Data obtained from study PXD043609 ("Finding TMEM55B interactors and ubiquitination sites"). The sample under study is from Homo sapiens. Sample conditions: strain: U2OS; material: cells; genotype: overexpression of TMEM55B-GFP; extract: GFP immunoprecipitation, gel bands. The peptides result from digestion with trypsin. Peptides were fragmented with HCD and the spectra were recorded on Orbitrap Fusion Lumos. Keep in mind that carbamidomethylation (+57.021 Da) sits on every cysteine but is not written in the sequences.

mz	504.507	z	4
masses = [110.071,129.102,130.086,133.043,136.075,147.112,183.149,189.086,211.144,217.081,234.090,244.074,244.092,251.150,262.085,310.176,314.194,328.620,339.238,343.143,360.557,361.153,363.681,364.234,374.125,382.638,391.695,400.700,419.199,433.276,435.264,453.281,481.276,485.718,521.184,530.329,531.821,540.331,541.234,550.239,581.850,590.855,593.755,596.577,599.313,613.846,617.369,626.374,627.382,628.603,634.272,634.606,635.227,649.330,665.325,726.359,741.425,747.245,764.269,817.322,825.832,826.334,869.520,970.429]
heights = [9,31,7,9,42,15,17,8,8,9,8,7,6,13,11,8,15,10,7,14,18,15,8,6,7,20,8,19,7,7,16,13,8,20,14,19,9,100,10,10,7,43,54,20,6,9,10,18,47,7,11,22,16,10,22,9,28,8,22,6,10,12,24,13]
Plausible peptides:
- CTVCNEATPIKNPPTGKK, almost certain, 99%
Monoisotopic mass: 2013.9976 Da
Intensity explained: 58%
Bonds covered: 13 of 17
Protein match: Type 2 phosphatidylinositol 4,5-bisphosphate 4-phosphatase (PIP4P2, Q8N4L2)
Protein positions: 78-95
Residues the ladder does not order: C1-T2, P9-I10, T15-K17
What each peak is: [(540.331, "y10^2"), (627.382, "y6"), (590.855, "y11^2"), (129.102, "y1-18"), (741.425, "y7"), (869.520, "y8"), (764.269, "b6"), (530.329, "y5"), (360.557, "y10^3"), (626.374, "y12^2"), (183.149, "internal PI-28"), (435.264, "y8^2"), (635.227, "b5"), (314.194, "y6^2"), (361.153, "b3"), (147.112, "y1"), (343.143, "b3-18"), (521.184, "b4"), (453.281, "internal PIKN"), (262.085, "b2"), (617.369, "y12-18^2"), (531.821, "y10-17^2"), (133.043, "a1"), (481.276, "internal PPTGK"), (747.245, "b6-17"), (234.090, "a2"), (211.144, "internal PI"), (433.276, "y4"), (339.238, "internal PIK"), (244.074, "b2-18"), (130.086, "y1-17"), (581.850, "y11-18^2"), (244.092, "internal NE")]